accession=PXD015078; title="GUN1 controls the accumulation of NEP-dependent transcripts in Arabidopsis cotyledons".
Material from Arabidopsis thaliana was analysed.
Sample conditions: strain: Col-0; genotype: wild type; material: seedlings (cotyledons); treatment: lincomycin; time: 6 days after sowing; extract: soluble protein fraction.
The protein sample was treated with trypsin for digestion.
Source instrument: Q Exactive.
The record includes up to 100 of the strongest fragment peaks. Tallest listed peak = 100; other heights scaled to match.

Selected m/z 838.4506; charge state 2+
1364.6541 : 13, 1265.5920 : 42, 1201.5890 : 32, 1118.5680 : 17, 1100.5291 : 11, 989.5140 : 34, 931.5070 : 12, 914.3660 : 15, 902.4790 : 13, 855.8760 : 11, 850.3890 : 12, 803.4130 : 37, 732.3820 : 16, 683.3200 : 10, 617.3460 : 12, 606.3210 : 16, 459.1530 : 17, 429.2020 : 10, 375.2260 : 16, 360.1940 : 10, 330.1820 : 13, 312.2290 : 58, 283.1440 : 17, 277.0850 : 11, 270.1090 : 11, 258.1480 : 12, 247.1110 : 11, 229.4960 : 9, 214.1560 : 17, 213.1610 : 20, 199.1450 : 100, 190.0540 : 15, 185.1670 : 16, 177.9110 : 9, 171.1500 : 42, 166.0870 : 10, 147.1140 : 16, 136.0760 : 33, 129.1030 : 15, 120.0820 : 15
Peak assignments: 129.1030 (y1-H2O), 147.1140 (y1), 171.1500 (a2), 185.1670 (internal VL-CO), 199.1450 (b2), 213.1610 (internal VL), 247.1110 (internal VM(ox)), 258.1480 (y2-H2O), 277.0850 (internal M(ox)E), 312.2290 (b3), 360.1940 (internal LVM(ox)), 375.2260 (y3), 617.3460 (y5), 732.3820 (y6), 803.4130 (y7), 902.4790 (y8), 989.5140 (y9), 1100.5291 (y10-H2O), 1118.5680 (y10), 1201.5890 (y11-CH4SO), 1265.5920 (y11), 1364.6541 (y12)
Possible identities: {"VVLVM(ox)ESVADELVEK": "firm, 99%"}
Modified residues: oxidation on M5
Chemical formula: C73H126N16O26S
Calculated mass: 1674.8750 Da
Measured neutral mass: 1674.887 Da
Residues the ladder does not order: E11-L12, V13-E14